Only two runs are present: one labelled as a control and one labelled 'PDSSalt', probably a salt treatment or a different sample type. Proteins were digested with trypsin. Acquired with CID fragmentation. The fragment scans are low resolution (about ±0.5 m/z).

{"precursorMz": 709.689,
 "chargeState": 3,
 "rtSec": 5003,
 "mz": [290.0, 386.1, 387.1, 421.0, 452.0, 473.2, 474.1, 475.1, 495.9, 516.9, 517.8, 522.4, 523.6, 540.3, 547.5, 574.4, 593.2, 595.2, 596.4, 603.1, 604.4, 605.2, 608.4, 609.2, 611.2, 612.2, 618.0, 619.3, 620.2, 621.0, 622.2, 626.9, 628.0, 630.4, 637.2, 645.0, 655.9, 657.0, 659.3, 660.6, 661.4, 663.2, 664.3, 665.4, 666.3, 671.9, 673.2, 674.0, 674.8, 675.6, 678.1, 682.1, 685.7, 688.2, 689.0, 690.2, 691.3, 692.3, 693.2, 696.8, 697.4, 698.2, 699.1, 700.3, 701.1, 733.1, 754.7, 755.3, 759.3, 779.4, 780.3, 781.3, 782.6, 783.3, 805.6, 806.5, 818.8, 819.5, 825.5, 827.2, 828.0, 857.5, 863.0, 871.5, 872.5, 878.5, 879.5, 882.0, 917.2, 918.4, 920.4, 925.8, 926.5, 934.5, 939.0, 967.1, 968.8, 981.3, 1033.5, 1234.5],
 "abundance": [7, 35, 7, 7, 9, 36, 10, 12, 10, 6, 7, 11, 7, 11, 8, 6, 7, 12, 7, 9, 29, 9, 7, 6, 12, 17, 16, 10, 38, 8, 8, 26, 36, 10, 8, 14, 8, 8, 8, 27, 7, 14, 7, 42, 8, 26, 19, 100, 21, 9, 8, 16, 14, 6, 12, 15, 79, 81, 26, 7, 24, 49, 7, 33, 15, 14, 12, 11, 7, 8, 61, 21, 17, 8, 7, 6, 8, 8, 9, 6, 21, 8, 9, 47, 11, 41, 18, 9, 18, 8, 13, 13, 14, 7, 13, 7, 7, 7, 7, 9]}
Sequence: LYSLDAGSIINSLC[+57.0215]FSPNR
Conf.: confident
Molecular formula: C93H147N25O30S
Calculated monoisotopic mass: 2126.0466 Da
Explained intensity: 34%
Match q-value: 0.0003
Ion assignments: {"y3": 386.1, "y3 isotope": 387.1, "y4": 473.2, "y4 isotope": 474.1, "y10²⁺": 604.4, "b12²⁺": 618.0, "y5": 620.2, "y5 isotope": 621.0, "b6": 663.2, "b6 isotope": 664.3, "b13-H2O²⁺": 665.4, "b13²⁺": 674.0, "y13²⁺": 733.1, "b14²⁺": 754.7, "y6": 780.3, "y6 isotope": 781.3, "b15²⁺": 828.0, "b16²⁺": 871.5, "b9": 920.4, "y17²⁺": 925.8, "b10": 1033.5, "b12": 1234.5}